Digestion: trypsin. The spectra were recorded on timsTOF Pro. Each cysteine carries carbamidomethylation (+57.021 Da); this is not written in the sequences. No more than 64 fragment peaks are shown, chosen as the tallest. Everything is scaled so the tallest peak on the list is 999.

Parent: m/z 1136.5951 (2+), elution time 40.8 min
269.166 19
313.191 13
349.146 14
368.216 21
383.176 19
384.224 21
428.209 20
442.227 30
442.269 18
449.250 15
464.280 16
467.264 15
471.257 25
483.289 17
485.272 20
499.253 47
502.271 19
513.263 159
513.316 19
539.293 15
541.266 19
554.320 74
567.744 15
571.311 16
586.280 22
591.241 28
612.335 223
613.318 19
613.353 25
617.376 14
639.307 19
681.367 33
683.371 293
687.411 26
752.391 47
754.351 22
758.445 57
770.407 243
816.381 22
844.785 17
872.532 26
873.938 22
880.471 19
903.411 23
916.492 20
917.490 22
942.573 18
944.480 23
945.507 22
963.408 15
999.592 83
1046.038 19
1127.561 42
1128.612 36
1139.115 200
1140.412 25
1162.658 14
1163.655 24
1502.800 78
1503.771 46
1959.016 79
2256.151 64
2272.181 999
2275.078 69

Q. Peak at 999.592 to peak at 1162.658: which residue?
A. The spacing comes out at 163.066. That corresponds to tyrosine (Y), residue mass 163.063.

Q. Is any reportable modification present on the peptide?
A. No, there is none to report.

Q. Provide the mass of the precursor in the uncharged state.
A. Taking the proton mass 1.00728 off the m/z and then multiplying by 2 gives 2271.176 Da.

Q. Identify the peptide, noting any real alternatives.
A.
1) ALEAGAVASPDQYGALAAQEVLK, probability 99%

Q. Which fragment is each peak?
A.
687.411	y6
758.445	y7
942.573	y9
999.592	y10
1162.658	y11
1502.800	y14
880.471	y17²⁺
944.480	y19²⁺
1959.016	y20
442.227	b5
513.263	b6
612.335	b7
683.371	b8
770.407	b9
752.391	b9-H2O
485.272	a6
2272.181	prec
313.191	GALA internal
384.224	LAAQ internal

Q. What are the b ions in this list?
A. b5, b6, b7, b8 and b9.